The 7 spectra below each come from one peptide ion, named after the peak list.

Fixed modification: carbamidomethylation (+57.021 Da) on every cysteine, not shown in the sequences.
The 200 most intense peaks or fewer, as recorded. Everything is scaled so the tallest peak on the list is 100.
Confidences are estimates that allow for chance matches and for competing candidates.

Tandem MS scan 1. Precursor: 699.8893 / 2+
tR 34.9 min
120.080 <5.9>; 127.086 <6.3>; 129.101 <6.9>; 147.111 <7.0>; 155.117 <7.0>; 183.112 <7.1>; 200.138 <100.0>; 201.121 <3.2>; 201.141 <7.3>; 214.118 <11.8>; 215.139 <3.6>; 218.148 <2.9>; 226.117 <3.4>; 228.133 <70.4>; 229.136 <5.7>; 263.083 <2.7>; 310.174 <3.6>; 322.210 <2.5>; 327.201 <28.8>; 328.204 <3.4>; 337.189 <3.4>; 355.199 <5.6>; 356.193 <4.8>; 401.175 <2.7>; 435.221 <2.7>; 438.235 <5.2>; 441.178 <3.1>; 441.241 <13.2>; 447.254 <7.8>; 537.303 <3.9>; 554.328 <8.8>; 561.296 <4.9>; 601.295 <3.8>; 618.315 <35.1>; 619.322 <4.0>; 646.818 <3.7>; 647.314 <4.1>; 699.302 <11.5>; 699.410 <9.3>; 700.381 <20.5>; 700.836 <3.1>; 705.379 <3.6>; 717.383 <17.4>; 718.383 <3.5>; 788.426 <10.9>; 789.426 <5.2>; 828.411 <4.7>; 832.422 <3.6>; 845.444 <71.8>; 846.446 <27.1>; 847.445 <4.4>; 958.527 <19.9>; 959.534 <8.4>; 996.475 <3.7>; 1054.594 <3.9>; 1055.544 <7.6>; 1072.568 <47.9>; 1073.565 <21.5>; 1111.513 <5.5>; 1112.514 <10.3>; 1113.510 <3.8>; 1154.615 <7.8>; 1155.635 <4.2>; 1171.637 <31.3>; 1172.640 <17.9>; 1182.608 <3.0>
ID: NIVNLGAVGNGTAAK
Confidence: very strong
Modified residues: none
Elemental formula: C59H103N19O20
Calculated monoisotopic mass: 1397.7627 Da
Measured neutral mass: 1397.764 Da
What each peak is:
- a2, 200.138
- y10, 845.444
- b2, 228.133
- y12, 1072.568
- y7, 618.315
- y13, 1171.637
- b3, 327.201
- y10 M+1, 846.446
- y12 M+1, 1073.565
- y11, 958.527
- y13 M+1, 1172.640
- y8, 717.383
- b4, 441.241
- internal VN, 214.118
- y9, 788.426
- b5, 554.328
- y11 M+1, 959.534
- y5, 447.254
- y13-NH3, 1154.615
- y12-NH3, 1055.544
- a2 M+1, 201.141
- y1, 147.111
- y1-H2O, 129.101
- b2 M+1, 229.136
- y9 M+1, 789.426
- y6, 561.296
- internal NLGA, 356.193
- y10-NH3, 828.411
- y10 M+2, 847.445
- y7 M+1, 619.322
- b5-NH3, 537.303
- y7-NH3, 601.295
- b3-NH3, 310.174
- y8 M+1, 718.383
- b3 M+1, 328.204
- y2-NH3, 201.121
- y2, 218.148

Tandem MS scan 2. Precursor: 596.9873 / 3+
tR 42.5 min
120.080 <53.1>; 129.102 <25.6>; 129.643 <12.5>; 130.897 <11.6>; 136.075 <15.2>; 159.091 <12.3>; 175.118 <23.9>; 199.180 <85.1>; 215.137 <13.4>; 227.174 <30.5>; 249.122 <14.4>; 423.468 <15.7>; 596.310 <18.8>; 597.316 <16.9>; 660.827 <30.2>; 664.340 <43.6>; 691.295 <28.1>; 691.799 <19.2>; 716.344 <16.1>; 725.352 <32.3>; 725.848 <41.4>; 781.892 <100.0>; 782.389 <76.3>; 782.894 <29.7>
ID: LIIEENADKVAEFAAR
Confidence: strong
Modified residues: none
Elemental formula: C79H129N21O26
Calculated monoisotopic mass: 1787.9418 Da
Measured neutral mass: 1787.940 Da
What each peak is:
- y14^2, 781.892
- a2, 199.180
- y14^2 M+1, 782.389
- imm(F), 120.080
- y6, 664.340
- y13^2 M+1, 725.848
- y13^2, 725.352
- b2, 227.174
- y12^2, 660.827
- y14^2 M+2, 782.894
- y1, 175.118
- y13-H2O^2, 716.344

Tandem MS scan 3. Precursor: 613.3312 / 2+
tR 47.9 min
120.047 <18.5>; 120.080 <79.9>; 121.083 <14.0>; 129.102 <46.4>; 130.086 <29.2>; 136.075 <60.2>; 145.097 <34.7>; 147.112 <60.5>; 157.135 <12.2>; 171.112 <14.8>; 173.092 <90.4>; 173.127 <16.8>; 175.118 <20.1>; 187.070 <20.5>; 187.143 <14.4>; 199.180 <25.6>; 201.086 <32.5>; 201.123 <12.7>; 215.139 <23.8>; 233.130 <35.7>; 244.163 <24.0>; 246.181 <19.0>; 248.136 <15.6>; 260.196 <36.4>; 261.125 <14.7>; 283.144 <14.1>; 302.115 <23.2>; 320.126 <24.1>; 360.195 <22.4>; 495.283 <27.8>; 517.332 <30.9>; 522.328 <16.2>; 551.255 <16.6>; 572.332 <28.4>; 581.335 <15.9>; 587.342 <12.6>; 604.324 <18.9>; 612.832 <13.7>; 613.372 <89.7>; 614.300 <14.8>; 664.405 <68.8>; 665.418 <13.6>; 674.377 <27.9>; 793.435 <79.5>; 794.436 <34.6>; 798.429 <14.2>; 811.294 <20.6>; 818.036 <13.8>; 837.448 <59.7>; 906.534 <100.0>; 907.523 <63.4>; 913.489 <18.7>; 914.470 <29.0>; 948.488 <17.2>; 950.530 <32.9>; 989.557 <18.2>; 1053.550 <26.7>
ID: ATM(+15.99)LEFGSILK
Confidence: very strong
Modified residues: oxidation on M3
Elemental formula: C55H92N12O17S
Calculated monoisotopic mass: 1224.6424 Da
Measured neutral mass: 1224.648 Da
What each peak is:
- y8, 906.534
- b2, 173.092
- imm(F), 120.080
- y7, 793.435
- y6, 664.405
- y1, 147.112
- y1-H2O, 129.102
- y2, 260.196
- internal M(+15.99)L-CO, 233.130
- a2, 145.097
- y7 M+1, 794.436
- y5, 517.332
- y1-NH3, 130.086
- y9, 1053.550
- b3, 320.126
- b3-H2O, 302.115
- precursor-H2O^2, 604.324
- y9-CH4SO, 989.557
- internal SI-CO, 173.127
- internal M(+15.99)L, 261.125
- imm(F) M+1, 121.083
- internal SI, 201.123

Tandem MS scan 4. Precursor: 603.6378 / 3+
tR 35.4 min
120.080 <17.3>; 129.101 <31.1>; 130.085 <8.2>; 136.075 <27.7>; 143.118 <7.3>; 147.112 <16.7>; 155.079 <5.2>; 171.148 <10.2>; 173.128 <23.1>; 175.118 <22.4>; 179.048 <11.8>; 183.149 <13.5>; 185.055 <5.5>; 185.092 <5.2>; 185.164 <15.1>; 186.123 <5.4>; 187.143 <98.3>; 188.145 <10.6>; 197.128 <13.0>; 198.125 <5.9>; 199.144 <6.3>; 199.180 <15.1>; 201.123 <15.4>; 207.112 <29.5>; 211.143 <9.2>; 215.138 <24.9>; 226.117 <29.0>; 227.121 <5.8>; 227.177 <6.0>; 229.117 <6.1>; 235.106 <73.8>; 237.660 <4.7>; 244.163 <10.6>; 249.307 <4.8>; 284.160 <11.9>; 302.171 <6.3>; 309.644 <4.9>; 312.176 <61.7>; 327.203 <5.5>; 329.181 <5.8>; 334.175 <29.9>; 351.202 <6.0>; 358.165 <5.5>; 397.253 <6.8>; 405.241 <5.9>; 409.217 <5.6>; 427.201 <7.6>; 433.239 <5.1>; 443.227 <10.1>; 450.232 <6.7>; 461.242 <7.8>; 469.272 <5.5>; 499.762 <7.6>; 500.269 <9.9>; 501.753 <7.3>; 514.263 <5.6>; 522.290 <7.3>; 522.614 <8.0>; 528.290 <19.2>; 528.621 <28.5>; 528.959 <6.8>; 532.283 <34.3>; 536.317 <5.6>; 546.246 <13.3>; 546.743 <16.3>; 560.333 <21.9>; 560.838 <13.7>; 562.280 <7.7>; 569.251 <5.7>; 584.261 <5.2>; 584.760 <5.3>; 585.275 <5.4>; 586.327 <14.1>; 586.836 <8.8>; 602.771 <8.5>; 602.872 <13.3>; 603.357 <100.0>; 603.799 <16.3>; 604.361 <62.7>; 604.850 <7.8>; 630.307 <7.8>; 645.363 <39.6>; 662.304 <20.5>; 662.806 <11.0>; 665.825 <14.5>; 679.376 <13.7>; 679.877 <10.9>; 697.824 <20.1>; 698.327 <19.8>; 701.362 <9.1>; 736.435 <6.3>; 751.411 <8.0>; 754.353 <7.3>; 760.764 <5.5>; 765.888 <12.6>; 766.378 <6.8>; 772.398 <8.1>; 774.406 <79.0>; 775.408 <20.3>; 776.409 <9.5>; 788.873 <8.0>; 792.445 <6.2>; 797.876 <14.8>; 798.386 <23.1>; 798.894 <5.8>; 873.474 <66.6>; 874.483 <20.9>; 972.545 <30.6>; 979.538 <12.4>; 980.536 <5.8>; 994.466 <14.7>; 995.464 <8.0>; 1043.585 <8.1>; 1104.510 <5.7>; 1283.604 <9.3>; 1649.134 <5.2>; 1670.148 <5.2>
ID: TLSLAGVDEM(+15.99)HLVDHR
Confidence: very strong
Modified residues: oxidation on M10
Elemental formula: C76H125N23O26S
Calculated monoisotopic mass: 1807.8887 Da
Measured neutral mass: 1807.892 Da
What each peak is:
- a2, 187.143
- y2, 312.176
- b2, 215.138
- y1, 175.118
- y11^2, 662.304
- y12^2, 697.824
- y12^2 M+1, 698.327
- y14^2, 797.876
- y12-CH4SO^2, 665.825
- b2-H2O, 197.128
- b3-H2O, 284.160
- y11^2 M+1, 662.806
- a2 M+1, 188.145
- y14-H2O^2, 788.873
- y11-CH4SO^2, 630.307
- y3, 427.201
- b3, 302.171
- internal SLAG, 329.181
- y9^2 M+1, 584.760
- y9^2, 584.261

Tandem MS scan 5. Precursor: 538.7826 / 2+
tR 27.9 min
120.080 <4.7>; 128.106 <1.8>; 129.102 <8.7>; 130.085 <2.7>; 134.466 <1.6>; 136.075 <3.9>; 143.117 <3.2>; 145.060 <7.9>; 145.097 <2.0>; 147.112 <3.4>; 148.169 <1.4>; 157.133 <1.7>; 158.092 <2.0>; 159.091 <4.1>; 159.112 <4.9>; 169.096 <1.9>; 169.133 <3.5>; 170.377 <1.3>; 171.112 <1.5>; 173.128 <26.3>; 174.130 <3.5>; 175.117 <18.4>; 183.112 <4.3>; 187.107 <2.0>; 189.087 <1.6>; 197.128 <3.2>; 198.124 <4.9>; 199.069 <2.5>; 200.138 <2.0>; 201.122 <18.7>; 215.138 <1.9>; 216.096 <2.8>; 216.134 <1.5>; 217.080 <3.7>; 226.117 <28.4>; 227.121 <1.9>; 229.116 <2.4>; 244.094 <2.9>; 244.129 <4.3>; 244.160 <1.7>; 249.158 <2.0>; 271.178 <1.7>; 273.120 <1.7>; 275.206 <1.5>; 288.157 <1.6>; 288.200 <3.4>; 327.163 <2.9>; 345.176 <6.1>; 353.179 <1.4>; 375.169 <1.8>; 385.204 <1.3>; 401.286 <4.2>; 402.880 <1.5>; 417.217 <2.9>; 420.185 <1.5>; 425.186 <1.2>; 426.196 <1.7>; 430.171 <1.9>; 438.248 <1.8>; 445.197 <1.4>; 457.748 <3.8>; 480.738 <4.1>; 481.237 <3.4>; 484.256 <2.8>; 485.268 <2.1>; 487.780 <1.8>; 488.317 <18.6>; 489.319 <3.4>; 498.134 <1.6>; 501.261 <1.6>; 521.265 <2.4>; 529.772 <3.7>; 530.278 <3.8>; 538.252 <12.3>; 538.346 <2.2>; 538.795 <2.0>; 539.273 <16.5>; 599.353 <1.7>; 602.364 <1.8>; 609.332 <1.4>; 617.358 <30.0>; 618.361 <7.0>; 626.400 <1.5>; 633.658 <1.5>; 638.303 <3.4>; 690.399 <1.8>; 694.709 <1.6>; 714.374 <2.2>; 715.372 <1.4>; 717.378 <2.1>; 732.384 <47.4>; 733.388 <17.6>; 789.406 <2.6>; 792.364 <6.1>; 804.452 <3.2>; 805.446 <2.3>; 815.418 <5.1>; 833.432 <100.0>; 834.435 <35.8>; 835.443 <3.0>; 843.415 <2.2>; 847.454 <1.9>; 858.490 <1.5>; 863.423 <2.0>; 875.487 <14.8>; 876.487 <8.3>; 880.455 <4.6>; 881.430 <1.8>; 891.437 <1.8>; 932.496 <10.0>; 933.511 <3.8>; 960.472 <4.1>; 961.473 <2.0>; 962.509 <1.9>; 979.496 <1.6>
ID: GSVTDESLIR
Confidence: very strong
Modified residues: none
Elemental formula: C44H77N13O18
Calculated monoisotopic mass: 1075.5510 Da
Measured neutral mass: 1075.551 Da
What each peak is:
- y7, 833.432
- y6, 732.384
- y7 M+1, 834.435
- y5, 617.358
- b3-H2O, 226.117
- internal VT-CO, 173.128
- internal VT, 201.122
- y4, 488.317
- y1, 175.117
- y6 M+1, 733.388
- y8, 932.496
- b2, 145.060
- y5 M+1, 618.361
- b4, 345.176
- y7-H2O, 815.418
- internal SV-CO, 159.112
- internal VT-H2O, 183.112
- b3, 244.129
- y3, 401.286
- y8-H2O^2, 457.748
- precursor-H2O^2 M+1, 530.278
- internal TD, 217.080
- precursor-H2O^2, 529.772
- internal VT-CO M+1, 174.130
- y4 M+1, 489.319
- y2, 288.200
- y7 M+2, 835.443
- b4-H2O, 327.163
- y7^2, 417.217
- internal TD-H2O, 199.069
- y6-H2O, 714.374
- internal SV, 187.107
- y1-NH3, 158.092
- b3-H2O M+1, 227.121
- internal SV-H2O, 169.096
- y2-NH3, 271.178
- y5-H2O, 599.353
- y9-H2O^2, 501.261
- internal TD-CO, 189.087
- a3, 216.134
- y6-H2O M+1, 715.372

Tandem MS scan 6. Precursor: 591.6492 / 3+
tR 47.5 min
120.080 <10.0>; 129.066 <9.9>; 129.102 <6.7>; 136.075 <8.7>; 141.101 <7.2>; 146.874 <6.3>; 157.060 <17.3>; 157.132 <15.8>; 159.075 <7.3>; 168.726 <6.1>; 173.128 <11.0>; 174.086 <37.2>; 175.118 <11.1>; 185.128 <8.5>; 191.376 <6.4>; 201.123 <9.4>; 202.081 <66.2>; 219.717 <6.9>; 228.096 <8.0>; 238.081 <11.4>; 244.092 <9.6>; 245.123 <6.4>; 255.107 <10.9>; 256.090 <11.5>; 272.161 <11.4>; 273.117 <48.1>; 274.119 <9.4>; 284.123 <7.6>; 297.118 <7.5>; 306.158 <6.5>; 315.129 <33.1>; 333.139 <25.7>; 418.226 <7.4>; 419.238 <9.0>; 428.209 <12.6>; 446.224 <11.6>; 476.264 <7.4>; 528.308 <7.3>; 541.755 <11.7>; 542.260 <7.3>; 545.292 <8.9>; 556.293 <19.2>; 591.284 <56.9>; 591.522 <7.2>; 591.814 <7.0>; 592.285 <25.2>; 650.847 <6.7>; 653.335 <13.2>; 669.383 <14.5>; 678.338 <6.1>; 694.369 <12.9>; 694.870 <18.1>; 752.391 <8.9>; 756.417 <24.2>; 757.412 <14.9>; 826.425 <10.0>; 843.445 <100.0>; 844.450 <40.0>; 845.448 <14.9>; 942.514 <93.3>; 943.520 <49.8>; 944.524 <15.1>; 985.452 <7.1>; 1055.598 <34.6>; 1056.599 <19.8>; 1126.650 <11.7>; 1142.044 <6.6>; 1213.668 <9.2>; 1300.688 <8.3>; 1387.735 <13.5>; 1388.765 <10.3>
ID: NSAISSSAIVSSIHLMR
Confidence: very strong
Modified residues: none
Elemental formula: C74H129N23O25S
Calculated monoisotopic mass: 1771.9251 Da
Measured neutral mass: 1771.926 Da
What each peak is:
- y7, 843.445
- y8, 942.514
- b2, 202.081
- y8 M+1, 943.520
- b3, 273.117
- y7 M+1, 844.450
- a2, 174.086
- y9, 1055.598
- internal SSSA, 333.139
- y6, 756.417
- y9 M+1, 1056.599
- y4, 556.293
- y13^2 M+1, 694.870
- internal AI-CO, 157.132
- y8 M+2, 944.524
- y7 M+2, 845.448
- y5, 669.383
- y13, 1387.735
- y13^2, 694.369
- y10, 1126.650
- b3-NH3, 256.090
- internal SAI, 272.161
- y1, 175.118
- internal IS-CO, 173.128
- b3-H2O, 255.107
- y7-NH3, 826.425
- b3 M+1, 274.119
- internal IS, 201.123
- y11, 1213.668
- y3, 419.238
- internal AI, 185.128
- y12, 1300.688
- y9^2, 528.308
- internal SA, 159.075
- y12^2, 650.847
- y2, 306.158
- a3, 245.123

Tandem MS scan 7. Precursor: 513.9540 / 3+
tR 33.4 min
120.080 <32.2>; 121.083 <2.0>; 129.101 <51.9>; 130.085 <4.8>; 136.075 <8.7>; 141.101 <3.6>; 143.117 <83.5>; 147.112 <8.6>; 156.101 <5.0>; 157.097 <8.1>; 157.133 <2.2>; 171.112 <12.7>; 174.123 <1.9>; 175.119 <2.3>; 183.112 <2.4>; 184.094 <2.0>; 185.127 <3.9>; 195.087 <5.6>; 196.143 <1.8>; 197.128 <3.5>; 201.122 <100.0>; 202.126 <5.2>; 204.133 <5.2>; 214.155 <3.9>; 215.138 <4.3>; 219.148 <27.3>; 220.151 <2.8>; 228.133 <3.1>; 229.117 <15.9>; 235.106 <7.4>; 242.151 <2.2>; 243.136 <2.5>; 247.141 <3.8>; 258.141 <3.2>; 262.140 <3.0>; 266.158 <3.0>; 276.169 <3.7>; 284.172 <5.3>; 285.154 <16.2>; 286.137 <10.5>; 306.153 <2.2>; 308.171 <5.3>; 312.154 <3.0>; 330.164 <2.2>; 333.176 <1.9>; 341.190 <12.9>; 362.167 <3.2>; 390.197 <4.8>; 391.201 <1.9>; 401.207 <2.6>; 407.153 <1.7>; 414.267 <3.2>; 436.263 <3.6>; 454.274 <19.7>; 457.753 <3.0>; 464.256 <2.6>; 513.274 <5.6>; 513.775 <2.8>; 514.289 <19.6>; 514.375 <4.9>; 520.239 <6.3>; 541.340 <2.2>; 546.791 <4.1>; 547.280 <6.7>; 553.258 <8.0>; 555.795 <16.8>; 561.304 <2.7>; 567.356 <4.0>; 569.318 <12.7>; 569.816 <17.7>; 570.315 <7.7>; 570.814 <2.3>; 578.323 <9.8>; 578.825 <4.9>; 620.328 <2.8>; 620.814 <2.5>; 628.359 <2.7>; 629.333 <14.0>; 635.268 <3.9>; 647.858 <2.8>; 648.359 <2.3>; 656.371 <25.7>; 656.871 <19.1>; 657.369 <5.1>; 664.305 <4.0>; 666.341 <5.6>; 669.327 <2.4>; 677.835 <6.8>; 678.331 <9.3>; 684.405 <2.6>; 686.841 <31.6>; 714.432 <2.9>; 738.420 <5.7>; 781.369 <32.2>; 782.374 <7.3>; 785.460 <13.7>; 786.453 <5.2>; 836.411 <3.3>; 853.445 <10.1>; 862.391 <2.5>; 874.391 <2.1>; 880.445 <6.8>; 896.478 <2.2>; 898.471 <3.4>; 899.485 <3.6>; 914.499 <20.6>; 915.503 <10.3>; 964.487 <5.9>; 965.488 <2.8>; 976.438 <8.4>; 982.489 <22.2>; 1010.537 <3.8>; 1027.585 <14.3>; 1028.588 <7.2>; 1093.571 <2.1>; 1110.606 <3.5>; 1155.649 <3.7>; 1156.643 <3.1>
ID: DIGVQIETNRPLGK
Confidence: very strong
Modified residues: none
Elemental formula: C66H114N20O22
Calculated monoisotopic mass: 1538.8417 Da
Measured neutral mass: 1538.840 Da
What each peak is:
- a2, 201.122
- y1-H2O, 129.101
- y12^2, 656.371
- y8, 914.499
- y12^2 M+1, 656.871
- y10-NH3^2, 569.816
- internal GVQ, 285.154
- b2, 229.117
- y9, 1027.585
- y7, 785.460
- y10-H2O^2, 569.318
- b3, 286.137
- y8 M+1, 915.503
- y10^2, 578.323
- y1, 147.112
- y10-NH3^2 M+1, 570.315
- y9 M+1, 1028.588
- y2, 204.133
- a2 M+1, 202.126
- y12^2 M+2, 657.369
- y10^2 M+1, 578.825
- y1-NH3, 130.085
- y10, 1155.649
- y4, 414.267
- a3, 258.141
- y10 M+1, 1156.643
- y8^2, 457.753
- y12-NH3^2, 647.858
- y6, 684.405
- y12-NH3^2 M+1, 648.359
- y10-NH3^2 M+2, 570.814
- y8-H2O, 896.478

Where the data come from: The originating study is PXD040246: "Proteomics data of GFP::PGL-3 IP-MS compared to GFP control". Sample from Caenorhabditis elegans. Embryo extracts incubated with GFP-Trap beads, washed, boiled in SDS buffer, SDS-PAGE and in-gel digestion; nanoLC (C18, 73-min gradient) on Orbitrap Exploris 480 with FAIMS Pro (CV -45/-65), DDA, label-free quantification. Digestion enzyme: trypsin. For these measurements the instrument was Orbitrap Exploris 480 and fragmentation was done by HCD.